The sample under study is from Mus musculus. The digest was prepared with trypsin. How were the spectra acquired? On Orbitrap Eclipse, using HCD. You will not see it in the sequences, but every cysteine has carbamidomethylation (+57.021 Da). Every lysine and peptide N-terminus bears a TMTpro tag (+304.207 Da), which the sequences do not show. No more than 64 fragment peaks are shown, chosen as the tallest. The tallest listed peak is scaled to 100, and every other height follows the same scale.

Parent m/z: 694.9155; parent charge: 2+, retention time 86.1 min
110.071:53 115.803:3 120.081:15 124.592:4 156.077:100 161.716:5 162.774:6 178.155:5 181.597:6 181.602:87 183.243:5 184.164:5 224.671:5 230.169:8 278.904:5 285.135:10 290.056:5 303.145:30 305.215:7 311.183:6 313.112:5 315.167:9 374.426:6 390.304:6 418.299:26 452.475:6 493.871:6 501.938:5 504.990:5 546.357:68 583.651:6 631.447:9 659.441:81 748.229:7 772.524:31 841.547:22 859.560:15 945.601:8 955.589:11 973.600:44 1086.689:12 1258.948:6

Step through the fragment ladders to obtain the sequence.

At charge 2+, a precursor m/z of 694.9155 gives a neutral mass of 1387.816 Da.

Take a proton (1.007) as the start and read the b series from the N-terminus:
b1 418.299: +417.292 = L/I with the terminal +304.21
b2 546.357: +128.058 = Q
b3 659.441: +113.084 = L/I
b4 772.524: +113.083 = L/I
b5 859.560: +87.036 = S
b6 973.600: +114.040 = N
b7 1086.689: +113.089 = L/I
Beyond the last b ion, up to the whole peptide (MH+, less water): 284.12 = possibly F + H

Combined: LQLLSNL[284.12]. These steps give only the mass of each gap. Mass does not tell L from I, so L stands for either.

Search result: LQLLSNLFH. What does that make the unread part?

284.12 = FH (calculated 284.127)
Whole peptide: calculated 1387.815 Da, measured 1387.816.

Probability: 99%
Ion assignments: 156.077 = y1+, 303.145 = y2+, 418.299 = b1+, 546.357 = b2+, 659.441 = b3+, 772.524 = b4+, 859.560 = b5+, 973.600 = b6+, 1086.689 = b7+, 285.135 = y2-H2O+, 841.547 = b5-H2O+, 955.589 = b6-H2O+, 390.304 = a1+, 631.447 = a3+, 945.601 = a6+, 315.167 = LSN internal, 110.071 = immonium H, 120.081 = immonium F, 305.215 = whole tag